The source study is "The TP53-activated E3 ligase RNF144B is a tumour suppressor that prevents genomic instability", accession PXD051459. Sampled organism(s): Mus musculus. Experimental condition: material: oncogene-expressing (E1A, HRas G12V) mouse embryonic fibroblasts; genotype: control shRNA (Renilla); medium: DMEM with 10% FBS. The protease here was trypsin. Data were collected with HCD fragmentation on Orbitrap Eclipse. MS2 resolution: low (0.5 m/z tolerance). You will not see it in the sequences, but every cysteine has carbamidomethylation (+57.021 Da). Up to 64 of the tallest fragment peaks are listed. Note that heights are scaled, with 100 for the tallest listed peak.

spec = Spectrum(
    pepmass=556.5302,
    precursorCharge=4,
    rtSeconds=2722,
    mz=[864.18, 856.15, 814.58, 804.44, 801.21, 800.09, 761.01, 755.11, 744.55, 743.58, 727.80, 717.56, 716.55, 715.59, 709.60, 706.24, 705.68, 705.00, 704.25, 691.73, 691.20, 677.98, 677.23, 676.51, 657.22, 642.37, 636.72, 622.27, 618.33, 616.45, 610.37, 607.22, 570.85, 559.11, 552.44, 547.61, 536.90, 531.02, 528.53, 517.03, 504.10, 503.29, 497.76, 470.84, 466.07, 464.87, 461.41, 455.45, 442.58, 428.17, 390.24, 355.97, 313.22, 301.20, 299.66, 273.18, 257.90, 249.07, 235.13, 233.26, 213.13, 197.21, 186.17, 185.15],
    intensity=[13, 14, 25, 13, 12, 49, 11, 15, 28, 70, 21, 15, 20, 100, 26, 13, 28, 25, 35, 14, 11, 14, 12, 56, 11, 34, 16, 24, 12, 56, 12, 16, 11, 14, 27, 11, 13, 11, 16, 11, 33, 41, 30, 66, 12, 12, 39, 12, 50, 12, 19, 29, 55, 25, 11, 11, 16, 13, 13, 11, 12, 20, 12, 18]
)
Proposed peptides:
* PVYHQLSDCGDHVVIINTR 99%
Modified residues: only the fixed ones
Formula: C96H151N29O30S
Calculated monoisotopic mass: 2222.0902 Da
Precursor mass error: +0.7 ppm
Matched intensity: 45%
Source protein: Large ribosomal subunit protein uL13m (Mrpl13, Q9D1P0)
Protein's organism: Mus musculus
Precursor neutral mass: 2222.092 Da
Ion assignments: y6 715.59, y13++ 743.58, b8++ or b12+++ 470.84, y17+++ 676.51, y5 616.45, b5++ 313.22, y14++ 800.09, y4 503.29, y11++ 642.37, prec-H2O++++ 552.44, y7 814.58, b2 197.21, y6 13C 716.55, y3 390.24, b13++ 755.11, b14++ 804.44, y15++ 864.18